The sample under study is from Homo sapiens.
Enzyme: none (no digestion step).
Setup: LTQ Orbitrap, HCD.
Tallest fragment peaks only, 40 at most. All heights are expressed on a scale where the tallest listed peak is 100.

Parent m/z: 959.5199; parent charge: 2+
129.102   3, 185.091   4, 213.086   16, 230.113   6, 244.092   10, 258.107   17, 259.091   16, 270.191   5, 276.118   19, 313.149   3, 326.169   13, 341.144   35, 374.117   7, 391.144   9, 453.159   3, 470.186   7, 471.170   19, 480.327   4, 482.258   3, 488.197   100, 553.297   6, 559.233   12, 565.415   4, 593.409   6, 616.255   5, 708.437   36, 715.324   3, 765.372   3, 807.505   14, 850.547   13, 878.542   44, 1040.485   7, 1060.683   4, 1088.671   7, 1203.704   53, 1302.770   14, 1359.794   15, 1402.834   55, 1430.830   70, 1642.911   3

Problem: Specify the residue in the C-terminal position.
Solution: Glutamate, i.e. E.

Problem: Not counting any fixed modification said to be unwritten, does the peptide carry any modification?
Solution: None to report.

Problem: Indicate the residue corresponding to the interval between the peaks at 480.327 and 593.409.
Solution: The residue matching the gap of 113.082 is leucine or isoleucine (L/I), residue mass 113.084.

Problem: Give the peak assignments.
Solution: 276.118 y2 +QE; 391.144 y3 +D; 488.197 y4 +P; 559.233 y5 +A; 616.255 y6 +G; 715.324 y7 +V; 1040.485 y10 +PLD; 270.191 b2 +RL; 480.327 b4 +PI; 593.409 b5 +I; 708.437 b6 +D; 807.505 b7 +V; 878.542 b8 +A; 1088.671 b10 +PL; 1203.704 b11 +D; 1302.770 b12 +V; 1359.794 b13 +G; 1430.830 b14 +A; 1642.911 b16 +PD; 258.107 y2-H2O; 259.091 y2-NH3; 374.117 y3-NH3; 470.186 y4-H2O; 471.170 y4-NH3; 565.415 a5; 850.547 a8; 1060.683 a10; 1402.834 a14; 185.091 int PD-CO; 213.086 int PD; 244.092 int DQ; 326.169 int PLD; 341.144 int PDQ; 482.258 int PLDVG; 553.297 int PLDVGA

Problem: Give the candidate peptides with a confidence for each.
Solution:
- RLPIIDVAPLDVGAPDQE	confident, 99%

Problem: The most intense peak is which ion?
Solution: What appears at m/z 488.197 is y4, namely the last 4 residues (PDQE), charge 1+.

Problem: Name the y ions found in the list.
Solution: y2, y3, y4, y5, y6, y7 and y10.

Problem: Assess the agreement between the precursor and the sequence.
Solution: The calculated value is m/z 959.5176, and the resulting error is +2.3 ppm.